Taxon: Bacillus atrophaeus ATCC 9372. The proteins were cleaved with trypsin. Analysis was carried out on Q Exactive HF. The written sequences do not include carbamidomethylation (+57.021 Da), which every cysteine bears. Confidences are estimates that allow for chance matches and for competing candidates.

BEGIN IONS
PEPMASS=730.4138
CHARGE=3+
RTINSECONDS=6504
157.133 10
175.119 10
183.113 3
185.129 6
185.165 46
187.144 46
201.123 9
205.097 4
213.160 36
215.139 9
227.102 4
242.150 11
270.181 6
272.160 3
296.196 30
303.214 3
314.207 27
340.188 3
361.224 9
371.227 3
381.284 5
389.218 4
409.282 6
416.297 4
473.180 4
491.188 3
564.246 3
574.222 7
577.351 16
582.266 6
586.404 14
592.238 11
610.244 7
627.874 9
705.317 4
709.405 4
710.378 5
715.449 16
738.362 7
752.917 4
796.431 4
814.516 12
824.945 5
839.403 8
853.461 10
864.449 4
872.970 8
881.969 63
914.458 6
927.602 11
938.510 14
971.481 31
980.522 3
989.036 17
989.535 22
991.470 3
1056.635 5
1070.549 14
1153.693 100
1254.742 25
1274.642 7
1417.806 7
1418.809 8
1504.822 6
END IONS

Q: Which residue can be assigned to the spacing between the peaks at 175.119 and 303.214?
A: The separation is 128.095, consistent with lysine (K) at residue mass 128.095.

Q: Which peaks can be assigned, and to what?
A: y1 +R 175.119, y2 +K 303.214, y3 +I 416.297, y5 +GL 586.404, y6 +E 715.449, y7 +V 814.516, y8 +L 927.602, y9 +E 1056.635, y10 +P 1153.693, y10++ 577.351, y11 +T 1254.742, y11++ 627.874, y12 +Y 1417.806, y12++ 709.405, y13 +S 1504.822, y13++ 752.917, y14++ +S 796.431, y15++ +G 824.945, y16++ +G 853.461, y17++ +G 881.969, y18++ +I 938.510, y19++ +T 989.036, b2 +IV 213.160, b3 +T 314.207, y17-H2O++ 872.970, y19-NH3++ 980.522, b3-H2O 296.196, b4-H2O 409.282, a2 185.165, int. VT-H2O 183.113, int. TI-CO 187.144, int. VT 201.123, int. TI 215.139, int. PE 227.102, int. TIG 272.160, int. PEL 340.188, int. VTIG 371.227, y19++ iso1 989.535, y12 iso1 1418.809

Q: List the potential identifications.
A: {"IVTIGGGSSYTPELVEGLIKR": "99%"}

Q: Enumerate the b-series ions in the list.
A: b2 and b3.

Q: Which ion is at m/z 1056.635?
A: Peak m/z 1056.635 -> y9: the last 9 residues (ELVEGLIKR), charge 1+.

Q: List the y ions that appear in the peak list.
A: y1, y2, y3, y5, y6, y7, y8, y9, y10, y11, y12, y13, y14, y15, y16, y17, y18 and y19.

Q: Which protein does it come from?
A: 6-phospho-beta-glucosidase (BATR1942_17235, A0ABM5M2X5), residues 7 to 27.